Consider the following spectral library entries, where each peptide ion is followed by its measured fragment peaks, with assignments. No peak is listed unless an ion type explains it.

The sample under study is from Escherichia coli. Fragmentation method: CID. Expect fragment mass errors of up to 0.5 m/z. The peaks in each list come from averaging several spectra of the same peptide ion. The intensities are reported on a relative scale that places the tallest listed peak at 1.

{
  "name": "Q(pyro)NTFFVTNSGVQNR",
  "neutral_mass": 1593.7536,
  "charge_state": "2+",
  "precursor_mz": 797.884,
  "mass_to_charge": [289.2,327.2,417.3,446.2,456.2,474.2,475.2,516.4,573.3,621.3,622.3,634.9,660.4,661.5,685.3,692.4,756.5,774.4,775.3,803.3,821.4,822.4,857.5,858.4,859.4,875.4,876.4,917.4,935.5,956.6,957.5,958.6,974.5,975.5,1022.4,1023.5,1104.5,1121.5,1122.6],
  "h": [0.08,0.06,0.28,0.06,0.08,0.28,0.07,0.05,0.25,0.54,0.12,0.07,0.28,0.09,0.07,0.10,0.06,0.29,0.09,0.06,0.18,0.07,0.10,0.22,0.08,1.00,0.27,0.07,0.06,0.07,0.15,0.06,0.39,0.13,0.20,0.08,0.07,0.25,0.11],
  "label": ["y2","b3","y3","a4","b4-H2O","b4","b4 iso1","y4","y5","b5","b5 iso1","y11^2","y6","y6 iso1","y12^2","a6","y7-H2O","y7","y7 iso1","b7-H2O","b7","b7 iso1","y8-H2O","y8-NH3","y8-NH3 iso1","y8","y8 iso1","b8-H2O","b8","y9-H2O","y9-NH3","y9-NH3 iso1","y9","y9 iso1","b9","b9 iso1","y10-NH3","y10","y10 iso1"]
}
Posterior probability: 99%